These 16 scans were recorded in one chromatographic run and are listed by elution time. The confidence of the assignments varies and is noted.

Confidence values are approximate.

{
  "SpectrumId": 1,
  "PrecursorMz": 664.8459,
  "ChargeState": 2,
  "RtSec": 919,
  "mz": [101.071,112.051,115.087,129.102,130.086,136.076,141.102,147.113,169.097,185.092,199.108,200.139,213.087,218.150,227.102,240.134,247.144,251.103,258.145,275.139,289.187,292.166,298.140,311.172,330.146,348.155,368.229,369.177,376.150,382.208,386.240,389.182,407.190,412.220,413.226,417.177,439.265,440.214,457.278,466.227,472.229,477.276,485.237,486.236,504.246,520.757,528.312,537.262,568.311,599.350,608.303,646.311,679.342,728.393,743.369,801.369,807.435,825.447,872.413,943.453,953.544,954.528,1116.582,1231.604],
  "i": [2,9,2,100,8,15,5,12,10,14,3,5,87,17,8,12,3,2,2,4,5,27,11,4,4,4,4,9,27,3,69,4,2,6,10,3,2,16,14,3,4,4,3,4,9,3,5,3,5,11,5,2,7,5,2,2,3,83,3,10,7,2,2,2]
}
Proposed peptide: PDYKPEAAAPAAK - 0.99
Interpreted peaks:
  129.102 y1-H2O
  130.086 y1-NH3
  136.076 imm Y
  141.102 internal AP-CO
  147.113 y1
  169.097 internal AP
  185.092 a2
  199.108 internal PE-CO
  200.139 y2-H2O
  213.087 b2
  218.150 y2
  227.102 internal PE
  240.134 internal AAP
  289.187 y3
  292.166 internal YK
  298.140 internal PEA
  311.172 internal AAAP
  348.155 a3
  368.229 y4-H2O
  369.177 internal PEAA
  376.150 b3
  386.240 y4
  407.190 internal DYK
  413.226 y9(2+)
  440.214 internal PEAAA
  457.278 y5
  472.229 b9(2+)
  477.276 y10(2+)
  486.236 b4-H2O
  504.246 b4
  520.757 b10(2+)
  528.312 y6
  599.350 y7
  728.393 y8
  807.435 y9-H2O
  825.447 y9
  872.413 b8
  943.453 b9
  953.544 y10

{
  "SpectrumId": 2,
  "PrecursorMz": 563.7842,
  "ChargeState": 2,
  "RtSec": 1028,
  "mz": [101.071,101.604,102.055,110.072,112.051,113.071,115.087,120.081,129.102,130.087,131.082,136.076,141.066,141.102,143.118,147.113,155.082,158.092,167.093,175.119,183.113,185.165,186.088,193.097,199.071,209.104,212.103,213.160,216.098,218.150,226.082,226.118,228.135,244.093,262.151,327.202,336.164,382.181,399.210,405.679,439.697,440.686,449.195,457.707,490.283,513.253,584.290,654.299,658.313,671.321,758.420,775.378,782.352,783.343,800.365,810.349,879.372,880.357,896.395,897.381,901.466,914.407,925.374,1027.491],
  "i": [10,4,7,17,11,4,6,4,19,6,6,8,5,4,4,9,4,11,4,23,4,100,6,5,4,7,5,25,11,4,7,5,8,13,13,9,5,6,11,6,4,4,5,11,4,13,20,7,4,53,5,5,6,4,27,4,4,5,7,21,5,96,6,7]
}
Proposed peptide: VINESANHSR - 0.99
Interpreted peaks:
  102.055 imm E
  110.072 imm H
  158.092 y1-NH3
  175.119 y1
  185.165 a2
  186.088 internal AN
  213.160 b2
  216.098 internal NE-CO
  226.082 internal NE-H2O
  228.135 internal IN
  244.093 internal NE
  262.151 y2
  327.202 b3
  336.164 y6(2+)
  382.181 y3-NH3
  399.210 y3
  449.195 y8-NH3(2+)
  457.707 y8(2+)
  513.253 y4
  584.290 y5
  654.299 y6-NH3
  671.321 y6
  782.352 y7-H2O
  783.343 y7-NH3
  800.365 y7
  896.395 y8-H2O
  897.381 y8-NH3
  914.407 y8
  1027.491 y9

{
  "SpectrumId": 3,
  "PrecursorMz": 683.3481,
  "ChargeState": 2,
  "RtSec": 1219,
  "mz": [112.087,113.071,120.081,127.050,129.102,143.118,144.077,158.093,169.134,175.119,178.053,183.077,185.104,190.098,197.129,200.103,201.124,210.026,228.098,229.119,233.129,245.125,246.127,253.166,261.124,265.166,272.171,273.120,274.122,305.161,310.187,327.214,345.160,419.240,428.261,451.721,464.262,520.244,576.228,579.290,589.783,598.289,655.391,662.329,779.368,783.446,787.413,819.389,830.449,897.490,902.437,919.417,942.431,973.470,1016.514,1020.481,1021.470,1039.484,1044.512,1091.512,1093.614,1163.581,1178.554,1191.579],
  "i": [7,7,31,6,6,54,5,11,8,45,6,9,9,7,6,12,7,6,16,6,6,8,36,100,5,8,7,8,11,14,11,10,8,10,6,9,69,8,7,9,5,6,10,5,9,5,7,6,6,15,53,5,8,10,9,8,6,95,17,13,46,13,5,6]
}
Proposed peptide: [+57.0215]-LRPYAEDAAFR - 0.60
Interpreted peaks:
  112.087 imm R-NH3
  120.081 imm F
  143.118 a1
  158.093 y1-NH3
  175.119 y1
  233.129 internal PY-CO
  261.124 internal PY
  305.161 y2-NH3
  310.187 b2-NH3
  327.214 b2
  451.721 b7(2+)
  464.262 y4
  520.244 y9(2+)
  576.228 internal PYAED
  579.290 y5
  589.783 y10-NH3(2+)
  779.368 y7
  787.413 b6
  902.437 b7
  942.431 y8
  973.470 b8
  1016.514 a9
  1021.470 y9-H2O
  1039.484 y9
  1044.512 b9
  1163.581 a10
  1178.554 y10-NH3
  1191.579 b10

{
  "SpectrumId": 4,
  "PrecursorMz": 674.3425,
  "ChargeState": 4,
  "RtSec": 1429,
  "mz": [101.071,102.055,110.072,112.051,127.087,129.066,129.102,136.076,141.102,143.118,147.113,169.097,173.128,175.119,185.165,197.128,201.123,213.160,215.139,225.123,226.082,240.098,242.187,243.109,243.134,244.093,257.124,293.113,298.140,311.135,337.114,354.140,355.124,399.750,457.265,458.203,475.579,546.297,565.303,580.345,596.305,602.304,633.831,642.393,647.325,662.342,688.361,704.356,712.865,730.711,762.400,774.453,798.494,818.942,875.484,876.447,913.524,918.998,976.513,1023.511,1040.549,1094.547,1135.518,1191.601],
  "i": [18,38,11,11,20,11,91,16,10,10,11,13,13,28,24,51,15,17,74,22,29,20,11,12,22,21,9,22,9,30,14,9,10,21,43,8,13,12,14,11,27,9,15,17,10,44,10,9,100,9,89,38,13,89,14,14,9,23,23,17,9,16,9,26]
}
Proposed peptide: ELENQQDSILVTGHTDDRPIVSAR at M+1 - 0.98
Interpreted peaks:
  101.071 imm Q
  102.055 a1
  110.072 imm H
  173.128 internal SI-CO
  175.119 y1
  185.165 internal LV-CO
  201.123 internal SI
  213.160 internal LV
  215.139 a2
  225.123 b2-H2O
  226.082 internal EN-H2O
  243.109 internal NQ
  243.134 b2
  244.093 internal EN
  257.124 internal QQ
  354.140 internal HTD
  399.750 y7(2+)
  457.265 y8(2+)
  475.579 y13(3+)
  546.297 y15(3+)
  565.303 y10(2+)
  633.831 y11(2+)
  642.393 y6
  662.342 y12(2+)
  704.356 y13-NH3(2+)
  712.865 y13(2+)
  762.400 y14(2+)
  798.494 y7
  818.942 y15(2+)
  875.484 y16(2+)
  913.524 y8
  918.998 y17(2+)
  976.513 y18(2+)
  1040.549 y19(2+)

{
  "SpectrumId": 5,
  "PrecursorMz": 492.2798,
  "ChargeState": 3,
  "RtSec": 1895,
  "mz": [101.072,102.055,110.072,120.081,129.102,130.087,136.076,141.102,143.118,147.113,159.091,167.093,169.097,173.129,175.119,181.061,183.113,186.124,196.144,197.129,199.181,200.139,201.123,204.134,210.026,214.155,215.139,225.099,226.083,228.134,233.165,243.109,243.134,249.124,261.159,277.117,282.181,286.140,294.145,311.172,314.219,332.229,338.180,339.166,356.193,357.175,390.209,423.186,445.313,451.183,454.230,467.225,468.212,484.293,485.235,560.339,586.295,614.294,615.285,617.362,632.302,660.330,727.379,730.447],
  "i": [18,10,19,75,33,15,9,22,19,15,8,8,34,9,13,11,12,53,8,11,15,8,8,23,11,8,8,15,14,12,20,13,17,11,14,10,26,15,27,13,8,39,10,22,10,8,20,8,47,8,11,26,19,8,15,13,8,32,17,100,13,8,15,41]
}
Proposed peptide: QNLEFLIGDLK[+57.0215]K - 0.75
Interpreted peaks:
  101.072 a1
  102.055 imm E
  120.081 imm F
  129.102 y1-H2O
  130.087 y1-NH3
  147.113 y1
  200.139 internal NL-CO
  215.139 internal LE-CO
  225.099 b2-H2O
  226.083 b2-NH3
  228.134 internal NL
  233.165 internal FL-CO
  243.109 b2
  243.134 internal LE
  249.124 internal EF-CO
  261.159 internal FL
  277.117 internal EF
  286.140 internal IGD
  314.219 y2-H2O
  332.229 y2
  338.180 b3-H2O
  339.166 b3-NH3
  356.193 b3
  357.175 internal NLE
  445.313 y3
  467.225 b4-H2O
  468.212 b4-NH3
  485.235 b4
  560.339 y4
  614.294 b5-H2O
  617.362 y5
  632.302 b5
  727.379 b6-H2O
  730.447 y6

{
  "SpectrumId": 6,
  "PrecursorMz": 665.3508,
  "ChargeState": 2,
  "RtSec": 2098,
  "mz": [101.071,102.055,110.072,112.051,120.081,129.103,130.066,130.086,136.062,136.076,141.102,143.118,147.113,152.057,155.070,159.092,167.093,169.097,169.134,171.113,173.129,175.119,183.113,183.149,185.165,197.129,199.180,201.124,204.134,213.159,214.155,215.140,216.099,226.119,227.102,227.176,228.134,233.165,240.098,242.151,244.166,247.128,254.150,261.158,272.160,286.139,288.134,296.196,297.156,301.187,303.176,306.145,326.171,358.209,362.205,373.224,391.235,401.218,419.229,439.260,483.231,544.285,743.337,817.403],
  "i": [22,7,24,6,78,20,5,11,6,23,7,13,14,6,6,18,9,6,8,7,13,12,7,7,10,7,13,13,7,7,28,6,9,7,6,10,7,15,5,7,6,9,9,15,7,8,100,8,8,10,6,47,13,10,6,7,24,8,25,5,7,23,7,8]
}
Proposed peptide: LSLASIYSMTNK at M+2 - 0.75
Interpreted peaks:
  129.103 y1-H2O
  130.086 y1-NH3
  136.076 imm Y
  147.113 y1
  173.129 a2
  183.113 b2-H2O
  201.124 b2
  261.158 y2
  296.196 b3-H2O
  362.205 y3
  743.337 y6

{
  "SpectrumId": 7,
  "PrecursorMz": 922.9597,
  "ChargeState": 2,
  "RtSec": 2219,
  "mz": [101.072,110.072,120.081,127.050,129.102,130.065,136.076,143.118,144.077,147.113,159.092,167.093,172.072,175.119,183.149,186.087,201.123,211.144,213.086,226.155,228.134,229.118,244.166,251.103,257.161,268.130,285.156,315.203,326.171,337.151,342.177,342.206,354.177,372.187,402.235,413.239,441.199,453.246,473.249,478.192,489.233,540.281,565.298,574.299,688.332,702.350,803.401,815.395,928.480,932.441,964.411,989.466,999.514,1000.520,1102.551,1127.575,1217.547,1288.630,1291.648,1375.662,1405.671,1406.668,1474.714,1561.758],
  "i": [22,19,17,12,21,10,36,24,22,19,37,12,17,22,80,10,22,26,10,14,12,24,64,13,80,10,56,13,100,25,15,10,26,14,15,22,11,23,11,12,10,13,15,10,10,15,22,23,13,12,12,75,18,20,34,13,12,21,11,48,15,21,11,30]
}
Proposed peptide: IDPIDYQAISYYSAPK at M+1 - 0.99
Interpreted peaks:
  101.072 imm Q
  129.102 y1-H2O
  136.076 imm Y
  147.113 y1
  201.123 a2
  226.155 y2-H2O
  229.118 b2
  244.166 y2
  315.203 y3
  326.171 b3
  402.235 y4
  441.199 internal DPID
  478.192 internal DYQA
  489.233 internal PIDY
  565.298 y5
  688.332 internal PIDYQA
  815.395 y7
  928.480 y8
  999.514 y9
  1000.520 y9 iso1
  1127.575 y10
  1405.671 y12
  1406.668 y12 iso1

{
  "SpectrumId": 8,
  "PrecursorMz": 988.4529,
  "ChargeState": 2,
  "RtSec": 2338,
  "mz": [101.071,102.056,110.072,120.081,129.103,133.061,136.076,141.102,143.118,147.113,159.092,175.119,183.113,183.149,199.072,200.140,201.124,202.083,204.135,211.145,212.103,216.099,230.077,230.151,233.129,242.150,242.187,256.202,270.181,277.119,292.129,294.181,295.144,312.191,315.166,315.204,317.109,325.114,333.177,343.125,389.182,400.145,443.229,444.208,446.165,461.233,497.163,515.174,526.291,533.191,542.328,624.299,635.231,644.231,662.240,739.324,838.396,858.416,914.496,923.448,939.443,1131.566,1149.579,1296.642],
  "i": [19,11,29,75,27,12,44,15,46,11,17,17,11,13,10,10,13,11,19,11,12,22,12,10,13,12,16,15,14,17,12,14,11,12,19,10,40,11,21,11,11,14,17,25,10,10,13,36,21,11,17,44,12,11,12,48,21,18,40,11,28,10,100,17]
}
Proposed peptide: ESSGGDFFPLTVDYQE[+57.0215]K - 0.75
Interpreted peaks:
  101.071 imm Q
  102.056 a1
  120.081 imm F
  129.103 y1-H2O
  136.076 imm Y
  147.113 y1
  183.113 internal TV-H2O
  183.149 internal PL-CO
  199.072 b2-H2O
  201.124 internal TV
  202.083 internal SGG
  211.145 internal PL
  230.077 internal GGD
  292.129 internal YQ
  294.181 internal PLT-H2O
  295.144 internal FF
  312.191 internal PLT
  315.166 y2-H2O
  317.109 internal SGGD
  333.177 y2
  343.125 b4-H2O
  400.145 b5-H2O
  443.229 y3-H2O
  444.208 y3-NH3
  461.233 y3
  515.174 b6-H2O
  526.291 internal PLTVD
  533.191 b6
  624.299 y4
  662.240 b7-H2O
  739.324 y5
  838.396 y6
  939.443 y7
  1131.566 y9-H2O
  1149.579 y9
  1296.642 y10

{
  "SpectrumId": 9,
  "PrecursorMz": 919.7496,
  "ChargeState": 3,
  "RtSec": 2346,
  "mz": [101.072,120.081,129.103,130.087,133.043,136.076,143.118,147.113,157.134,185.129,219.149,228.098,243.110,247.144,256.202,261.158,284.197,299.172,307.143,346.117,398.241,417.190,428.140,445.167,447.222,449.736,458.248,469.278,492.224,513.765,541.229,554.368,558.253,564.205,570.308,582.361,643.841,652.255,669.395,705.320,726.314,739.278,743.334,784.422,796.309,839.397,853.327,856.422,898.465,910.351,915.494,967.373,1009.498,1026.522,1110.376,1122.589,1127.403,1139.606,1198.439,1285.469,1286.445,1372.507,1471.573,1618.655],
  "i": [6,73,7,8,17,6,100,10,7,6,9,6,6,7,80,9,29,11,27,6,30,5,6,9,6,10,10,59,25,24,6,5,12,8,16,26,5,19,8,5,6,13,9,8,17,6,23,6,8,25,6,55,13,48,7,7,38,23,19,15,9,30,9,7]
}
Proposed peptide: [+57.0215]-LLNALSDNQLFVSSAC[+57.0215]GGGGSC[+57.0215]GQC[+57.0215]K - 0.55
Interpreted peaks:
  101.072 imm Q
  120.081 imm F
  129.103 y1-H2O
  130.087 y1-NH3
  133.043 imm C(cam)
  143.118 a1
  147.113 y1
  157.134 internal AL-CO
  185.129 internal AL
  219.149 internal FV-CO
  243.110 internal NQ
  247.144 internal FV
  256.202 a2
  261.158 internal LF
  284.197 b2
  299.172 internal LNA
  307.143 y2
  346.117 internal C[+57.0215]GQ
  398.241 b3
  417.190 y3-H2O
  445.167 internal SDNQ
  469.278 b4
  492.224 y4
  554.368 a5
  564.205 y11(2+)
  582.361 b5
  652.255 y5
  669.395 b6
  784.422 b7
  796.309 y7
  853.327 y8
  898.465 b8
  910.351 y9
  967.373 y10
  1009.498 b9-NH3
  1026.522 b9
  1110.376 y11-NH3
  1122.589 b10-NH3
  1127.403 y11
  1139.606 b10
  1198.439 y12
  1285.469 y13
  1372.507 y14
  1471.573 y15
  1618.655 y16

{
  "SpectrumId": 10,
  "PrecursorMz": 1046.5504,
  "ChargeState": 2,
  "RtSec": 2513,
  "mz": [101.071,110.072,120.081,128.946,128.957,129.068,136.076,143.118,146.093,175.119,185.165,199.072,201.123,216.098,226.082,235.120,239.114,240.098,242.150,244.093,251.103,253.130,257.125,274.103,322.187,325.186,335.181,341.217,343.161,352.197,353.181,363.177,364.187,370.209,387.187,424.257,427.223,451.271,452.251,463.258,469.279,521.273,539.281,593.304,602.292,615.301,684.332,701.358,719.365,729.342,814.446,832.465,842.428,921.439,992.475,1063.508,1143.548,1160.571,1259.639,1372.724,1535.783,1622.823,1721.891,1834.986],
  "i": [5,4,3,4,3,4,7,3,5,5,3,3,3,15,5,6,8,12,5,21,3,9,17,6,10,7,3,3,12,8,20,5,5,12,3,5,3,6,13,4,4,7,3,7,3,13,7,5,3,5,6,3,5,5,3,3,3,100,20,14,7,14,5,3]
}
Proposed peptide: QQLVSYLVPAAGAAEAAEFR at M+1 - 0.99
Interpreted peaks:
  101.071 a1
  120.081 imm F
  129.068 internal AG
  136.076 imm Y
  175.119 y1
  239.114 b2-H2O
  240.098 b2-NH3
  242.150 internal QL
  251.103 internal SY
  257.125 b2
  322.187 y2
  341.217 internal QLV
  343.161 internal AAEA
  352.197 b3-H2O
  353.181 b3-NH3
  364.187 internal SYL
  370.209 b3
  451.271 b4-H2O
  452.251 b4-NH3
  463.258 internal LVSY
  469.279 b4
  539.281 b5-NH3
  593.304 y5
  701.358 b6-H2O
  719.365 b6
  814.446 b7-H2O
  832.465 b7
  921.439 y9
  992.475 y10
  1063.508 y11
  1143.548 y12-NH3
  1160.571 y12
  1259.639 y13
  1372.724 y14
  1535.783 y15
  1622.823 y16
  1721.891 y17
  1834.986 y18

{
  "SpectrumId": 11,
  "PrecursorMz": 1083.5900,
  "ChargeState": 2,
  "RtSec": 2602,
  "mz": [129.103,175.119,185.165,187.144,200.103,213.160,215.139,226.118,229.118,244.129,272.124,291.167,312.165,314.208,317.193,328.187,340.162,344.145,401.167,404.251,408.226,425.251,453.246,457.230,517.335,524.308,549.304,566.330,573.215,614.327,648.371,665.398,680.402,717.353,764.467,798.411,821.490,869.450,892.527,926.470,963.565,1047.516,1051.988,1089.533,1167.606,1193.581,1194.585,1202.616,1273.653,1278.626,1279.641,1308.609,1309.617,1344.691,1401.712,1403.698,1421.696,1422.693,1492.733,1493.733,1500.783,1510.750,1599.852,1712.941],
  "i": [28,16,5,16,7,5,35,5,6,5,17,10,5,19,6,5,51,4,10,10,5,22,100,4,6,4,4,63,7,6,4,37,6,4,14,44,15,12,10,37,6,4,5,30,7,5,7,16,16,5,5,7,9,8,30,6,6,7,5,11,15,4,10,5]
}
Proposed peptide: TLVIDLDVQGNSTQYLLGSK at M+2 - 0.65; TLVIDLDVQ[+0.9840]GNSTQYLLGSK at M+1 - 0.20
Deamidation and a 13C precursor both add about 1 Da.
Interpreted peaks under the best match:
  129.103 y1-H2O
  187.144 a2
  215.139 b2
  291.167 y3
  314.208 b3
  404.251 y4
  517.335 y5
  524.308 b5-H2O
  680.402 y6
  1167.606 y11
  1278.626 y12-NH3
  1279.641 y12-NH3 iso1
  1492.733 y14-NH3
  1493.733 y14-NH3 iso1

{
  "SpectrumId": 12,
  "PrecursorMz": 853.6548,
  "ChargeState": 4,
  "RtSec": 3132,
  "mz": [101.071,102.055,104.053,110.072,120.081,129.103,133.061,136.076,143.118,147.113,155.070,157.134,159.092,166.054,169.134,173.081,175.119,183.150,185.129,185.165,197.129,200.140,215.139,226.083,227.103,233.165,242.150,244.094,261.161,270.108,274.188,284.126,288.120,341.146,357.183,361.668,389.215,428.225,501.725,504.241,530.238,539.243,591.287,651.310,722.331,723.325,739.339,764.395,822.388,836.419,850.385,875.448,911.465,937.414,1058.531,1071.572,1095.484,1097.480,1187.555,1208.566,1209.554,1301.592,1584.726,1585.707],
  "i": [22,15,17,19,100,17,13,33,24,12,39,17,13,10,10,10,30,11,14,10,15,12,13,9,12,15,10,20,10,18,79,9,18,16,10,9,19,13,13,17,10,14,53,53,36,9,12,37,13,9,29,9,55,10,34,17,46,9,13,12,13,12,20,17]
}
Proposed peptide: RAEAYMQSTGIADTALFGPENEFFIFDDVR at M+1 - 0.95
Interpreted peaks:
  101.071 imm Q
  102.055 imm E
  104.053 imm M
  120.081 imm F
  136.076 imm Y
  157.134 internal IA-CO
  175.119 y1
  185.129 internal IA
  226.083 internal EN-H2O
  227.103 internal PE
  233.165 internal LF-CO
  242.150 internal GIA
  244.094 internal EN
  261.161 internal LF
  270.108 internal ADT-H2O
  274.188 y2
  284.126 internal GPE
  288.120 internal ADT
  341.146 internal PEN
  357.183 b3
  361.668 b6(2+)
  389.215 y3
  428.225 b4
  504.241 y4
  539.243 b10-H2O(2+)
  591.287 b5
  651.310 y5
  722.331 b6
  739.339 b14-H2O(2+)
  764.395 y6
  822.388 a7
  850.385 b7
  911.465 y7
  937.414 b8
  1058.531 y8
  1095.484 b10
  1187.555 y9
  1208.566 b11
  1584.726 y13

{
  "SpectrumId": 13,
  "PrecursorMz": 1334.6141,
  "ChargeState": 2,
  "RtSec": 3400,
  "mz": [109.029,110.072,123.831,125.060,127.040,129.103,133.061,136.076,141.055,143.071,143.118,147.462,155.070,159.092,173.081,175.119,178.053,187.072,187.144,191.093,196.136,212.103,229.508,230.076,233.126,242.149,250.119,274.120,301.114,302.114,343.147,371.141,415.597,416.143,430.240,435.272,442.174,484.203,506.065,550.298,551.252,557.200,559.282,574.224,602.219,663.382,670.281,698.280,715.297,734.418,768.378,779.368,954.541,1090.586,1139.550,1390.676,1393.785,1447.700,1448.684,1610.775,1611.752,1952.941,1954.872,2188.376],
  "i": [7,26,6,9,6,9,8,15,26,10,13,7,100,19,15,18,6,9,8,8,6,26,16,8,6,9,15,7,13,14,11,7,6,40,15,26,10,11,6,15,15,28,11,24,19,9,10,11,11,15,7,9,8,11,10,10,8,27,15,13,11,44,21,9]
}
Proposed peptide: DANDWIPNMYGGNENLEAIDFLR at M+1 - 0.99
Interpreted peaks:
  136.076 imm Y
  159.092 imm W
  175.119 y1
  187.072 b2
  301.114 b3
  416.143 b4
  435.272 y3
  550.298 y4
  574.224 a5
  602.219 b5
  663.382 y5
  698.280 b6-NH3
  715.297 b6
  734.418 y6
  1090.586 y9
  1390.676 y12
  1447.700 y13
  1610.775 y14
  1952.941 y17

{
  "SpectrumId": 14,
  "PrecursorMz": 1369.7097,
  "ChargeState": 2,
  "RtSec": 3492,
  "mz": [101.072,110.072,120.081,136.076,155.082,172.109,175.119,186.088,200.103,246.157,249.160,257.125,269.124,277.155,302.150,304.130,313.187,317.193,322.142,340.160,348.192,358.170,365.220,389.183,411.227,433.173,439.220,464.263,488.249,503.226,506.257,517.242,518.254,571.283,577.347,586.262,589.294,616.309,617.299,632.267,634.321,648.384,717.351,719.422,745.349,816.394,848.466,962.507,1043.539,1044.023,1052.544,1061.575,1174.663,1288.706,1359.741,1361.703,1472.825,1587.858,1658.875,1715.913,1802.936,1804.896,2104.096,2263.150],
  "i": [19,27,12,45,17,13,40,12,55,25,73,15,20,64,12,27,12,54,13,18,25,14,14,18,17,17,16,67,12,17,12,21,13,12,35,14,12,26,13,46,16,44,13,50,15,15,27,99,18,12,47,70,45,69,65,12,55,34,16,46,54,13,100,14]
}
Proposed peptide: YIAQGTPGFSGADLANLVNEAALFAAR at M+1 - 0.90
Interpreted peaks:
  101.072 imm Q
  120.081 imm F
  136.076 imm Y
  155.082 internal PG
  172.109 internal AQ-CO
  175.119 y1
  186.088 internal QG
  200.103 internal AQ
  246.157 y2
  249.160 a2
  257.125 internal AQG
  277.155 b2
  302.150 internal PGF
  313.187 internal IAQ
  317.193 y3
  348.192 b3
  358.170 internal AQGT
  389.183 internal PGFS
  464.263 y4
  517.242 internal PGFSGA
  577.347 y5
  616.309 b6-H2O
  617.299 b6-NH3
  634.321 b6
  648.384 y6
  719.422 y7
  848.466 y8
  962.507 y9
  1043.539 y21-H2O(2+)
  1052.544 y21(2+)
  1061.575 y10
  1174.663 y11
  1288.706 y12
  1359.741 y13
  1472.825 y14
  1587.858 y15
  1658.875 y16
  1715.913 y17
  1802.936 y18
  2104.096 y21

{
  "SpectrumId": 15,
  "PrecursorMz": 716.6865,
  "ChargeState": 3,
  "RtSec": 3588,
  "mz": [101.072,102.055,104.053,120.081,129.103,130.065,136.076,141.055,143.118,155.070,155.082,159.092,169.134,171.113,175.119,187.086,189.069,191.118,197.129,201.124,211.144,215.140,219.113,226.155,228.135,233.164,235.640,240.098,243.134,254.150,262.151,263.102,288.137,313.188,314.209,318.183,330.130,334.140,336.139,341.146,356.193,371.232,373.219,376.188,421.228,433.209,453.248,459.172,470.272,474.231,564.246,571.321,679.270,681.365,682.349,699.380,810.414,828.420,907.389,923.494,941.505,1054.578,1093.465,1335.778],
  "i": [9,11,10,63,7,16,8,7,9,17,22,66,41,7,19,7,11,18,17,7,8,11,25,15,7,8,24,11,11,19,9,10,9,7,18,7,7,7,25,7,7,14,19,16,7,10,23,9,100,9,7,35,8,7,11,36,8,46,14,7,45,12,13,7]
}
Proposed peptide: MGFIDDVEWILEQTPPTR at M+1 - 0.99
Interpreted peaks:
  101.072 imm Q
  102.055 imm E
  104.053 imm M
  120.081 imm F
  159.092 imm W
  175.119 y1
  189.069 b2
  215.140 internal LE-CO
  235.640 y4(2+)
  243.134 internal LE
  318.183 internal GFI
  330.130 internal DDV
  336.139 b3
  356.193 y3-NH3
  373.219 y3
  376.188 internal FID
  433.209 internal GFID
  453.248 y4-NH3
  459.172 internal DDVE
  470.272 y4
  564.246 b5
  571.321 y5
  679.270 b6
  681.365 y6-H2O
  682.349 y6-NH3
  699.380 y6
  810.414 y7-H2O
  828.420 y7
  907.389 b8
  923.494 y8-H2O
  941.505 y8
  1054.578 y9
  1093.465 b9

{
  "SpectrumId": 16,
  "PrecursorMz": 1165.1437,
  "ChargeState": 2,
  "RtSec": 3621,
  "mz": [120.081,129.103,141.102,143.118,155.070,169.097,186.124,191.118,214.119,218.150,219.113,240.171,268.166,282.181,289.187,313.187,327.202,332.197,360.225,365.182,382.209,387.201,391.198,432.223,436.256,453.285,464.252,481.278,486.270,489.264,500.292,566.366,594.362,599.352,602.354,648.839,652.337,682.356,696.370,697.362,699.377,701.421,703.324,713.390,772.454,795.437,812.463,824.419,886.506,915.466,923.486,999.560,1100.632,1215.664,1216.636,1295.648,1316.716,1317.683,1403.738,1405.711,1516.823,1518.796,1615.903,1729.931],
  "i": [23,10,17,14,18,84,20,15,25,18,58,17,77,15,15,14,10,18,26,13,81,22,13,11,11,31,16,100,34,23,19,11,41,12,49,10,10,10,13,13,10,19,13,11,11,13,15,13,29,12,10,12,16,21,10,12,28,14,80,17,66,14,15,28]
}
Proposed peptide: FALPAVNVISTDTINAVLEAAAK at M+1 - 0.99
Interpreted peaks:
  120.081 imm F
  129.103 y1-H2O
  141.102 internal PA-CO
  169.097 internal PA
  186.124 internal VN-CO
  191.118 a2
  214.119 internal VN
  218.150 y2
  219.113 b2
  268.166 internal PAV
  282.181 internal ALP
  289.187 y3
  313.187 internal VNV
  327.202 internal NVI
  332.197 b3
  360.225 y4
  382.209 internal PAVN
  481.278 internal PAVNV
  489.264 y5
  500.292 b5
  594.362 internal PAVNVI
  599.352 b6
  602.354 y6
  696.370 b7-NH3
  701.421 y7
  713.390 b7
  772.454 y8
  795.437 b8-NH3
  812.463 b8
  886.506 y9
  1100.632 y11
  1215.664 y12
  1316.716 y13
  1403.738 y14
  1516.823 y15
  1615.903 y16
  1729.931 y17

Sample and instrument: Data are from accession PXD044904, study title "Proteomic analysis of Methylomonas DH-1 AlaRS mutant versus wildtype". The biological source of the sample is Methylomonas sp. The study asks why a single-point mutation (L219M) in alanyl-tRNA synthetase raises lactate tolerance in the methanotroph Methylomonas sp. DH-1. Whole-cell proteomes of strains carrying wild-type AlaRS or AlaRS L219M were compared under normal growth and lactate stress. Recorded for this sample: strain: DH-1; material: cells; medium: nitrate mineral salts medium with 20% methane. The peptides result from digestion with trypsin. Instrument used: Q Exactive Plus. Fragmentation used: HCD.